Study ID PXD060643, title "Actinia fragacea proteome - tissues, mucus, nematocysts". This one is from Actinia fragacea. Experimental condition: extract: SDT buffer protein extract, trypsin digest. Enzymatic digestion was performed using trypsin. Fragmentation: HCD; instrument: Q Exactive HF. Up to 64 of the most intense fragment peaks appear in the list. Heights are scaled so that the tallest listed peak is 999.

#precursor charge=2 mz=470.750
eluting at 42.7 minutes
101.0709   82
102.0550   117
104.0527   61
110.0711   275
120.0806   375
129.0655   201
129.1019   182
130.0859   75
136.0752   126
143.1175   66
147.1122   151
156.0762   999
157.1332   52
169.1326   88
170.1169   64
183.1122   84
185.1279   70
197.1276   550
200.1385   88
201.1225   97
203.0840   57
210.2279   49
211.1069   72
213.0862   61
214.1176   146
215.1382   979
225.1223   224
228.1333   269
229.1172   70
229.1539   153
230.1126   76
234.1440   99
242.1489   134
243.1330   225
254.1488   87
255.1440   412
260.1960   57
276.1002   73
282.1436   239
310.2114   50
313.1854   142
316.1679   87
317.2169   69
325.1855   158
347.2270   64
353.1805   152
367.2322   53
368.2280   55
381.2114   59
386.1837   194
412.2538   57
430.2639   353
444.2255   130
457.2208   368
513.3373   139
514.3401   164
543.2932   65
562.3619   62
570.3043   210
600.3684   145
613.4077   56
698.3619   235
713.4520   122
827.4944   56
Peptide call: EIGALAMVH
Match probability: 99%
PTMs: none; Monoisotopic mass: 939.4848 Da; Intensity explained: 53%; Backbone bonds with an ion: 6 of 8; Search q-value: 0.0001; Protein match: dihydropyrimidinase (LOC116307765, A0A6P8JAU8); Residues: 184-192; Order not fixed by the main ion series: E1-I2, G3-A4
Matched peaks:
101.0709   82 = internal GA-CO
102.0550   117 = a1
104.0527   61 = immonium M
110.0711   275 = immonium H
120.0806   375 = none
129.0655   201 = internal GA
129.1019   182 = none
130.0859   75 = none
136.0752   126 = none
143.1175   66 = none
147.1122   151 = none
156.0762   999 = y1
157.1332   52 = internal AL-CO
169.1326   88 = none
170.1169   64 = none
183.1122   84 = none
185.1279   70 = internal AL
197.1276   550 = none
200.1385   88 = none
201.1225   97 = none
203.0840   57 = internal AM
210.2279   49 = none
211.1069   72 = none
213.0862   61 = none
214.1176   146 = none
215.1382   979 = a2
225.1223   224 = b2-H2O
228.1333   269 = none
229.1172   70 = y4++
229.1539   153 = none
230.1126   76 = none
234.1440   99 = none
242.1489   134 = internal IGA
243.1330   225 = b2
254.1488   87 = none
255.1440   412 = y2
260.1960   57 = none
276.1002   73 = none
282.1436   239 = b3-H2O
310.2114   50 = none
313.1854   142 = internal GALA
316.1679   87 = internal LAM
317.2169   69 = none
325.1855   158 = none
347.2270   64 = none
353.1805   152 = b4-H2O
367.2322   53 = none
368.2280   55 = none
381.2114   59 = none
386.1837   194 = y3
412.2538   57 = none
430.2639   353 = none
444.2255   130 = none
457.2208   368 = y4
513.3373   139 = none
514.3401   164 = none
543.2932   65 = none
562.3619   62 = none
570.3043   210 = y5
600.3684   145 = none
613.4077   56 = none
698.3619   235 = y7
713.4520   122 = none
827.4944   56 = none